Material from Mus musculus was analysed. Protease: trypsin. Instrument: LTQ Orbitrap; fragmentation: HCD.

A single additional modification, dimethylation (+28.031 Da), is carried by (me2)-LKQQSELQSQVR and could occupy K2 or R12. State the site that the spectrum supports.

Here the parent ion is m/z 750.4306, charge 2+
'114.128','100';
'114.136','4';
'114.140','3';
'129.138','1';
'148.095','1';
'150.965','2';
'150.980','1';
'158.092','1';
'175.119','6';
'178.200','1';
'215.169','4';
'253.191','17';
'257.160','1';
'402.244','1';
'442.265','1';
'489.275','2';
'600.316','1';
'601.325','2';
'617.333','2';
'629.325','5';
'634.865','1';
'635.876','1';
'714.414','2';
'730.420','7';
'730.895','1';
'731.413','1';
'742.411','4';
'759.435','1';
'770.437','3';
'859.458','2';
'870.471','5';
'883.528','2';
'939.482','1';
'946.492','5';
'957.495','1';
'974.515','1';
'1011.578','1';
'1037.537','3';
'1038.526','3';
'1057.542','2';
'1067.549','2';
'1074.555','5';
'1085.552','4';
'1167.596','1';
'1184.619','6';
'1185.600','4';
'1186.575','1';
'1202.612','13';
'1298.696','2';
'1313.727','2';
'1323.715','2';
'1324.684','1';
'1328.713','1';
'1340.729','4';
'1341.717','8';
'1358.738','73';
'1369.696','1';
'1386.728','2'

Assigned site K2: (me2)-LK(me2)QQSELQSQVR. The fragment evidence, y1 at 175.119, y6 at 730.420 and y10 at 1202.612, agrees with K2 but not with R12.

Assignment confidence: 0.90
Ion assignments: a1 (114.128) | y1-NH3 (158.092) | y1 (175.119) | y2-NH3 (257.160) | y3 (402.244) | b7++ (442.265) | y4 (489.275) | y5-NH3 (600.316) | y5 (617.333) | y6 (730.420) | b6 (770.437) | y7 (859.458) | b7 (883.528) | y8 (946.492) | b8 (1011.578) | y9-NH3 (1057.542) | y9 (1074.555) | y10-NH3 (1185.600) | y10 (1202.612) | y11-H2O (1340.729) | y11-NH3 (1341.717) | y11 (1358.738)